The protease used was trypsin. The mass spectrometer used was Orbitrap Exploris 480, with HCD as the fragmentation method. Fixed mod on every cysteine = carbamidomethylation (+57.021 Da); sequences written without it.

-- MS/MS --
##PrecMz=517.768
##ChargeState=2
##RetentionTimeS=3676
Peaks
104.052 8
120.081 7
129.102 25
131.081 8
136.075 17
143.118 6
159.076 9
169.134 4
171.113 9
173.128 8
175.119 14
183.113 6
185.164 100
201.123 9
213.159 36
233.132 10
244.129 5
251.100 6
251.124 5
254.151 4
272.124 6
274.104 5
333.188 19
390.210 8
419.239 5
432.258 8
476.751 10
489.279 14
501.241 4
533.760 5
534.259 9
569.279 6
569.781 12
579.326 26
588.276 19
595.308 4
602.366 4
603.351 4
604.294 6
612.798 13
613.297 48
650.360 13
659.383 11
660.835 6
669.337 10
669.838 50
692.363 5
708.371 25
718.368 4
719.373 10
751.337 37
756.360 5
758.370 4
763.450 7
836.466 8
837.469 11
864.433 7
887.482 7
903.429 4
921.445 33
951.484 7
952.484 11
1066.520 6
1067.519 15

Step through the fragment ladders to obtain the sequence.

Taking the precursor at m/z 517.768 with its charge of 2+, we get a neutral mass of 1033.521 Da.

y series | from C-terminus | start H2O + H+ (19.018):
y1 175.119: +156.101 = R
y3 501.241: +326.122 = tentatively Y + Y
y4 588.276: +87.035 = S
y5 751.337: +163.061 = Y
y7 921.445: +170.108 = a gap (could be A + V, or G + L/I, in either order)
End of the y ladder to MH+: 113.08 = L/I

Reading, N- to C-terminus: L[170.108]YS[326.122]R (unresolved stretches are given as masses). Read L as L or I.

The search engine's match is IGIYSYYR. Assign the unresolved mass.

170.108 Da is GI, whose residues add up to 170.106.
326.122 Da is YY, whose residues add up to 326.127.
Whole peptide: calculated 1033.523 Da, measured 1033.521.

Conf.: 99%
Matched peaks:
y(1) 175.119
y(3) 501.241
y(4) 588.276
y(5) 751.337
y(7) 921.445
b(2) 171.113
y(7)-H2O 903.429
a(2) 143.118
imm. Y 136.075
Apparently also in the isolation window: LVLSADDKEFVGTR (3+, m/z 517.28): b(2) 213.159, y(3) 333.188, y(4) 432.258, y(5) 579.326, y(6) 708.371, y(7) 836.466, y(8) 951.484, y(9) 1066.520